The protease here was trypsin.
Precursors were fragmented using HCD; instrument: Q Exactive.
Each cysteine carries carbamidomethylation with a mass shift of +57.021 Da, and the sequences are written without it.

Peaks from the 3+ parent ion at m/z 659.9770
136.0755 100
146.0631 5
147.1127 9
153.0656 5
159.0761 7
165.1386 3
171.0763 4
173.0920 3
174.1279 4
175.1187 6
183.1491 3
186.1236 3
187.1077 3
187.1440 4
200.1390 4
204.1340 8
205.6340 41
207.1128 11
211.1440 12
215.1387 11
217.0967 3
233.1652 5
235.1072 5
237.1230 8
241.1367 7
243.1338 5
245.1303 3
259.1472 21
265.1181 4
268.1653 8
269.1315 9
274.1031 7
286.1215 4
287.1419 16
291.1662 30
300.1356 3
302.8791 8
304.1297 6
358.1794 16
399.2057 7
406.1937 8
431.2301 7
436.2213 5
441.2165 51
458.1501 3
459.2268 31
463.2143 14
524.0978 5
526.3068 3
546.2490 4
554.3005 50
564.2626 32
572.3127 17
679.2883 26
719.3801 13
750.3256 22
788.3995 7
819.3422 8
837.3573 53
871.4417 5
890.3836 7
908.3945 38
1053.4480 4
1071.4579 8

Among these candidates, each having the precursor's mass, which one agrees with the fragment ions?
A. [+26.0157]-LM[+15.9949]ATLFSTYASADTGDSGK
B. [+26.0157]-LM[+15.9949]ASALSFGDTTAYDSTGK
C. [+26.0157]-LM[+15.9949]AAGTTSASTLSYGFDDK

A
b and y ions that find a matching peak: 16 for A, 4 for B and 3 for C.

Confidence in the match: 0.90
Explained peaks: 136.0755 [Y immonium], 837.3573 [y(9)], 441.2165 [b(4)-H2O], 554.3005 [b(5)-H2O], 908.3945 [y(10)], 564.2626 [y(6)], 459.2268 [b(4)], 291.1662 [y(3)], 679.2883 [y(7)], 750.3256 [y(8)], 259.1472 [a(2)], 572.3127 [b(5)], 358.1794 [b(3)], 287.1419 [b(2)], 463.2143 [y(5)], 719.3801 [b(6)], 215.1387 [internal-TL], 207.1128 [internal-FS-CO], 147.1127 [y(1)], 269.1315 [b(2)-H2O], 204.1340 [y(2)], 1071.4579 [y(11)], 237.1230 [internal-TY-CO], 819.3422 [y(9)-H2O], 406.1937 [y(4)], 788.3995 [b(7)-H2O], 274.1031 [internal-SAD], 159.0761 [internal-AS], 890.3836 [y(10)-H2O], 431.2301 [a(4)], 235.1072 [internal-FS], 187.1440 [internal-TL-CO], 1053.4480 [y(11)-H2O], 265.1181 [internal-TY], 546.2490 [y(6)-H2O], 217.0967 [internal-FS-H2O], 187.1077 [y(2)-NH3], 173.0920 [internal-AT], 186.1236 [y(2)-H2O]